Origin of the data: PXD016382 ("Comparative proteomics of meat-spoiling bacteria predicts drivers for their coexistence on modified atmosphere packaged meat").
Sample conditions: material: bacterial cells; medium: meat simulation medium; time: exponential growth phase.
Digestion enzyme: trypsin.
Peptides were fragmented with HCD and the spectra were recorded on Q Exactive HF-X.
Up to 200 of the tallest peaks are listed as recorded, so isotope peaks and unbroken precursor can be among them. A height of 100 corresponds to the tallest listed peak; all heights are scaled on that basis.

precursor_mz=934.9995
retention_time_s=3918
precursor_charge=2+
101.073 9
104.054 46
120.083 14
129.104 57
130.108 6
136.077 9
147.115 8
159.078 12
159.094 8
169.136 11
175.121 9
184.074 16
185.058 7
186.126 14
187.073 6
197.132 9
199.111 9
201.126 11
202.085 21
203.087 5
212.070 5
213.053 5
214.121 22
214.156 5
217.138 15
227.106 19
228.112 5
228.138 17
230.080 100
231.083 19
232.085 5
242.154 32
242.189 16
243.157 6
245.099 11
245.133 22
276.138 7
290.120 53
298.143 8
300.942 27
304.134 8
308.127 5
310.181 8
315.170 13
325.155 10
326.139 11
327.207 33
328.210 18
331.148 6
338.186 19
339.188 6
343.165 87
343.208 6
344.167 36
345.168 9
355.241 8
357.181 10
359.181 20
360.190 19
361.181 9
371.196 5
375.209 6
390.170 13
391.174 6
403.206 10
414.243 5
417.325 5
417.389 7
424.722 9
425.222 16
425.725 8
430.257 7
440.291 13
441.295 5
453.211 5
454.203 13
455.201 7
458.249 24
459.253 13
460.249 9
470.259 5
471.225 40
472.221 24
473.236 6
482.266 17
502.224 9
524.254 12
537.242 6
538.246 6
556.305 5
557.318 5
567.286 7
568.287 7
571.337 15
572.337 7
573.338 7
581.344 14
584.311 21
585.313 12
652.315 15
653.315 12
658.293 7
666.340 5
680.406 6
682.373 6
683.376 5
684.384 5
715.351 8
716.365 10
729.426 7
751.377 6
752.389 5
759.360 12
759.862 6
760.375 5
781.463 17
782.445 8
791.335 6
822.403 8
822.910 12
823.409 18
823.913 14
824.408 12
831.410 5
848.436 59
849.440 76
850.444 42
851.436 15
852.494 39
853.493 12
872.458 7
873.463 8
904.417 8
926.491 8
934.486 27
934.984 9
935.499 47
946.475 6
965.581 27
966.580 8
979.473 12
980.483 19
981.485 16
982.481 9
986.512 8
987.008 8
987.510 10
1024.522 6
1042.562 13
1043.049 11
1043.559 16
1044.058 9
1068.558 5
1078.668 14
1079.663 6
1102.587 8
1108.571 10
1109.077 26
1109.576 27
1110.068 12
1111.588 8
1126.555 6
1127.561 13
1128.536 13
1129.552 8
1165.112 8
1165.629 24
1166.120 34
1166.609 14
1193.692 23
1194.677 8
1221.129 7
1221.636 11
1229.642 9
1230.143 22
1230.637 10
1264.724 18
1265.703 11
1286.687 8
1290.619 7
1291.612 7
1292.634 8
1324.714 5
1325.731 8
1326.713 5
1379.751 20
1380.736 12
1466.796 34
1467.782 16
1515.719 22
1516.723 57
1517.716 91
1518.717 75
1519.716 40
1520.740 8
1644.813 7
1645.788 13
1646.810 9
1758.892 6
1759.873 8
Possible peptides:
  TGMLSDADLIATVVTAYK, high
Modifications: none
Elemental formula: C82H137N19O28S
Mass error: +13.0 ppm
Intensity explained: 17%
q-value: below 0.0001
From protein: Hydroxymethylpyrimidine/phosphomethylpyrimidine kinase (thiD, A0A9Q3SVZ3)
Location: 79-96
Protein's organism: Leuconostoc gasicomitatum
Residues whose order the peaks leave open: T1-G2, T15-A16
Marked peaks: imm. M at 104.054 | y(1)-H2O+ at 129.104 | y(1)-H2O+ 13C at 130.108 | imm. Y at 136.077 | y(1)+ at 147.115 | b(2)+ at 159.078 | b(3)+ at 290.120 | y(2)+ at 310.181 | a(4)+ at 375.209 | b(4)+ at 403.206 | y(4)+ at 482.266 | y(5)+ at 581.344 | b(7)-H2O+ at 658.293 | y(6)+ at 680.406 | y(7)+ at 781.463 | b(8)+ at 791.335 | y(8)+ at 852.494 | y(8)+ 13C at 853.493 | b(9)+ at 904.417 | parent-NH3++ at 926.491 | y(9)+ at 965.581 | y(9)+ 13C at 966.580 | y(10)+ at 1078.668 | y(10)+ 13C at 1079.663 | y(11)+ at 1193.692 | y(12)+ at 1264.724 | y(13)+ at 1379.751 | y(14)+ at 1466.796